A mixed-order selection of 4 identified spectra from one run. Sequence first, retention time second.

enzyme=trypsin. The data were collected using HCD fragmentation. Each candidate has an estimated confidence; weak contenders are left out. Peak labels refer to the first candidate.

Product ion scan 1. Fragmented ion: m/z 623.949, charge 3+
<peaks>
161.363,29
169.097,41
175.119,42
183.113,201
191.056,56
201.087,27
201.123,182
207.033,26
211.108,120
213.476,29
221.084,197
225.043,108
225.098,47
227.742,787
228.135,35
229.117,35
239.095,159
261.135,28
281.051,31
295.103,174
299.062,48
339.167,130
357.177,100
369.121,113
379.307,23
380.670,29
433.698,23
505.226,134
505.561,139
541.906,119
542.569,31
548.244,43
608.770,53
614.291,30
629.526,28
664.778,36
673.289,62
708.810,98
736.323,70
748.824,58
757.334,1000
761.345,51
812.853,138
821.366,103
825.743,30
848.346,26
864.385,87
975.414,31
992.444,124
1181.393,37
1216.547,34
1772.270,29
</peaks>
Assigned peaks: 175.119 (y1); 736.323 (y5); 864.385 (y6); 992.444 (y7); 1216.547 (y9); 608.770 (y9^2); 673.289 (y10^2); 708.810 (y11^2); 757.334 (y12^2); 505.226 (y12^3); 821.366 (y13^2); 229.117 (b2); 357.177 (b3); 975.414 (y7-NH3); 664.778 (y10-NH3^2); 748.824 (y12-NH3^2); 812.853 (y13-NH3^2); 211.108 (b2-H2O); 339.167 (b3-H2O); 201.123 (a2); 169.097 (internal PA); 201.087 (internal AE); 225.098 (internal SH); 228.135 (internal VQ); 505.561 (y12^3 iso1)
First choice: EVQPAESHQQLC(+57.02)C(+57.02)QR
Est. probability: 0.99
Other contenders: -
Retention time: 19.7 min

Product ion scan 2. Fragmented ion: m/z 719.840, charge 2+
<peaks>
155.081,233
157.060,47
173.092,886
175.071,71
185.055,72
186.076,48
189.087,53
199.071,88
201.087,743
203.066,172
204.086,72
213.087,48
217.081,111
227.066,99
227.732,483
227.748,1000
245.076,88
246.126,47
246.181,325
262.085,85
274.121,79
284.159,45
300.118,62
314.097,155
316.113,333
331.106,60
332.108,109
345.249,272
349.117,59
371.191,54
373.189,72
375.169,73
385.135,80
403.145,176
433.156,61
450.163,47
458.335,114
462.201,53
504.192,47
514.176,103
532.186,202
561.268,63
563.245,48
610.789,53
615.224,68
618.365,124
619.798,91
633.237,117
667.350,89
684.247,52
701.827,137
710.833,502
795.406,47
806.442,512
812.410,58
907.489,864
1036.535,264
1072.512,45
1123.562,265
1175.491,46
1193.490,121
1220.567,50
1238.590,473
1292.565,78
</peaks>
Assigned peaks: 246.181 (y2); 345.249 (y3); 458.335 (y4); 618.365 (y5); 806.442 (y7); 907.489 (y8); 1036.535 (y9); 1123.562 (y10); 1238.590 (y11); 619.798 (y11^2); 201.087 (b2); 316.113 (b3); 403.145 (b4); 532.186 (b5); 633.237 (b6); 1193.490 (b11); 1292.565 (b12); 610.789 (y11-H2O^2); 385.135 (b4-H2O); 514.176 (b5-H2O); 615.224 (b6-H2O); 1175.491 (b11-H2O); 173.092 (a2); 504.192 (a5); 710.833 (prec-H2O^2); 175.071 (internal DS-CO); 185.055 (internal DS-H2O); 189.087 (internal TS); 199.071 (internal SE-H2O); 203.066 (internal DS); 217.081 (internal SE); 227.066 (internal ED-H2O); 245.076 (internal ED); 246.126 (internal C(+57.02)I-CO); 262.085 (internal TC(+57.02)); 274.121 (internal C(+57.02)I); 314.097 (internal EDS-H2O); 331.106 (internal STC(+57.02)-H2O); 332.108 (internal EDS); 349.117 (internal STC(+57.02)); 373.189 (internal C(+57.02)IV); 375.169 (internal TC(+57.02)I); 433.156 (internal DSET); 450.163 (internal TSTC(+57.02)); 462.201 (internal STC(+57.02)I)
First choice: AEDSETSTC(+57.02)IVVK
Est. probability: 0.99
Other contenders: -
Retention time: 24.4 min

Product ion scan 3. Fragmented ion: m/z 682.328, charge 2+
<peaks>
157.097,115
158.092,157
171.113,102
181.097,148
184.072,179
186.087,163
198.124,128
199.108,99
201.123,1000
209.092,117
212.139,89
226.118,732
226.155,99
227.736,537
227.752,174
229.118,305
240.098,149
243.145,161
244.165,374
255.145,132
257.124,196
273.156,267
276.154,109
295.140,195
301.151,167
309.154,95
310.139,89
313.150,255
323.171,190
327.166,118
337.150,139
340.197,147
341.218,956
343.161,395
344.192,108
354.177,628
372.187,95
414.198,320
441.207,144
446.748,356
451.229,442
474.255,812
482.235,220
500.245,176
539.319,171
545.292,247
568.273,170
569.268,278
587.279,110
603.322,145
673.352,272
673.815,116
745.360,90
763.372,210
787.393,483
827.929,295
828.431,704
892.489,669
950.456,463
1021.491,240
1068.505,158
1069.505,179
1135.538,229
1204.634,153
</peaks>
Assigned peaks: 276.154 (y2); 474.255 (y4); 545.292 (y5); 673.352 (y7); 787.393 (y8); 950.456 (y9); 1021.491 (y10); 1135.538 (y11); 568.273 (y11^2); 229.118 (b2); 343.161 (b3); 414.198 (b4); 201.123 (a2); 673.815 (prec-NH3^2)
First choice: DINAYNGAAPTEK
Est. probability: 0.99
Other contenders: -
Probably mixed in: GSGVAQSPQQQPPQQPSQPQQPTPPK, charge 4, m/z 681.34; its peaks: 244.165 (y2); 301.151 (b4); 341.218 (y3); 372.187 (b5); 500.245 (b6); 539.319 (y5); 587.279 (b7); 892.489 (y8); 1068.505 (b11); 1204.634 (y11)
Retention time: 23.5 min

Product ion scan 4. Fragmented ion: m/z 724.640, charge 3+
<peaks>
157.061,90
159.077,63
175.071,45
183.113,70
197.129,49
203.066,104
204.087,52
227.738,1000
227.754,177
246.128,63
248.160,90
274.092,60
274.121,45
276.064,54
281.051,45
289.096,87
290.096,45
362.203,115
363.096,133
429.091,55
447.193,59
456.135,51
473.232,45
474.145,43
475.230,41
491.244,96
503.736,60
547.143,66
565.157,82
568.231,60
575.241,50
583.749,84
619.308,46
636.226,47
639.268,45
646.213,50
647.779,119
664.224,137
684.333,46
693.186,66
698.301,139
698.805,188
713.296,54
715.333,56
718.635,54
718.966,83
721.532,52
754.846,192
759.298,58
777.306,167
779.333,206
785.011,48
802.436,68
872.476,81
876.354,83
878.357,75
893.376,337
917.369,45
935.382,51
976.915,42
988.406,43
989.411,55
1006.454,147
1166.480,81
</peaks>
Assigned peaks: 248.160 (y2); 362.203 (y3); 491.244 (y4); 246.128 (y4^2); 619.308 (y5); 779.333 (y6); 893.376 (y7); 447.193 (y7^2); 1006.454 (y8); 503.736 (y8^2); 1166.480 (y9); 583.749 (y9^2); 647.779 (y11^2); 698.301 (y12^2); 754.846 (y13^2); 203.066 (b2); 290.096 (b3); 565.157 (b5); 664.224 (b6); 777.306 (b7); 878.357 (b8); 935.382 (b9); 473.232 (y4-H2O); 876.354 (y7-NH3); 575.241 (y9-NH3^2); 639.268 (y11-NH3^2); 976.915 (y17-NH3^2); 547.143 (b5-H2O); 646.213 (b6-H2O); 759.298 (b7-H2O); 917.369 (b9-H2O); 988.406 (b10-H2O); 175.071 (a2); 636.226 (a6); 718.635 (prec-H2O^3); 718.966 (prec-NH3^3); 159.077 (internal TG); 274.121 (internal C(+57.02)L); 276.064 (internal C(+57.02)D); 289.096 (internal C(+57.02)Q); 363.096 (internal DSC(+57.02)); 698.805 (y12^2 iso1)
First choice: SDSC(+57.02)DVLTGAC(+57.02)LNC(+57.02)QENTK
Est. probability: 0.99
Other contenders: -
Retention time: 28.9 min